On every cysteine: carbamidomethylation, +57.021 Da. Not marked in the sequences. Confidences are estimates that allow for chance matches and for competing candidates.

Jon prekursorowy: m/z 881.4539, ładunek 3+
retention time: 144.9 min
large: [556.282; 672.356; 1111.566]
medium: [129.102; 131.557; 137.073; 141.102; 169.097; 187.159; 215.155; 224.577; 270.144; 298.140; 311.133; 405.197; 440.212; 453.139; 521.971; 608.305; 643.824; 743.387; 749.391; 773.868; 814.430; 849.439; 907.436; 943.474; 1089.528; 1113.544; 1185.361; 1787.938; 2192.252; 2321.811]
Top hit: LGVSASSFASPAGTAAGVPAEAAPAVEEK - probable
Modified residues: none | Chemical formula: C115H184N30O41 | Theoretical neutral mass: 2641.3235 Da | Share of listed intensity explained: 63% | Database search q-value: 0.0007 | Measured neutral mass: 2641.340 Da
Peak assignments: y3 405.20; y6 672.36; y7 743.39; y8 814.43; y9 943.47; y11 1111.57; y11++ 556.28; b8 749.39; b10 907.44; y1-H2O 129.10; int PA-CO 141.10; int PA 169.10; int PAE 298.14; int PAEAA 440.21

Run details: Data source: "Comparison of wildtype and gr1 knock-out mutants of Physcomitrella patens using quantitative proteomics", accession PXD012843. The origin of the sample is Physcomitrium patens. The sample: material: protonema; treatment: high light; time: 1 h; mixed genotypes: wild type background (plastid roGFP2 sensor line) and gr1 knockout. Protein digestion was performed with trypsin. Note that the data were acquired on Q Exactive with HCD fragmentation.